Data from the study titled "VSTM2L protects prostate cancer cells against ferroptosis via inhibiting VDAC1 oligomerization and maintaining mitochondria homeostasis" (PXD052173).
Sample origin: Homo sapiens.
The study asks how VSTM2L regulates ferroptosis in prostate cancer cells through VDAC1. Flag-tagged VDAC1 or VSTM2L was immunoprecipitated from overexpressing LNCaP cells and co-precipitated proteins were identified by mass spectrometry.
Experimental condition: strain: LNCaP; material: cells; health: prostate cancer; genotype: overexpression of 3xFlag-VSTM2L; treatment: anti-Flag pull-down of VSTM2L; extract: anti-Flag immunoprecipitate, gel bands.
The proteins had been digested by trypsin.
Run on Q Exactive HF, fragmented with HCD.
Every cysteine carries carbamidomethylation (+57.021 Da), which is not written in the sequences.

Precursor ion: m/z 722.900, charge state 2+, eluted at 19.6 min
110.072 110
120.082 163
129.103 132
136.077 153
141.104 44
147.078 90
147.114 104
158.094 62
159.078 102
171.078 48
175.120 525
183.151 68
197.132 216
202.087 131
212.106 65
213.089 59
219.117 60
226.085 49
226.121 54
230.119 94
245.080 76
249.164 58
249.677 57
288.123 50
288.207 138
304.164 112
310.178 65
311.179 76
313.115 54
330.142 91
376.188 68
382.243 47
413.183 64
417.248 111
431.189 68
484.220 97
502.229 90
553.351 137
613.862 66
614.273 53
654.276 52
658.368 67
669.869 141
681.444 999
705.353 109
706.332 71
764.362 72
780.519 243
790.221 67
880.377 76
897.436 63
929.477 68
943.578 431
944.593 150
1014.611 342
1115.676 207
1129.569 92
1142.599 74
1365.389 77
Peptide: SNQTAYVPAPLRK - 99%
Chemical formula: C64H105N19O19 | Calculated mass: 1443.7834 Da | Source protein: LIM and calponin homology domains-containing protein 1 (LIMCH1, Q9UPQ0) | Observed mass: 1443.785 Da
Peak annotations:
147.11  y1+
681.44  y6+
780.52  y7+
943.58  y8+
1014.61  y9+
1115.68  y10+
202.09  b2+
330.14  b3+
431.19  b4+
502.23  b5+
764.36  b7+
1142.60  b11+
129.10  y1-H2O+
382.24  y7-NH3++
613.86  y11-NH3++
313.12  b3-NH3+
413.18  b4-H2O+
484.22  b5-H2O+
136.08  Y immonium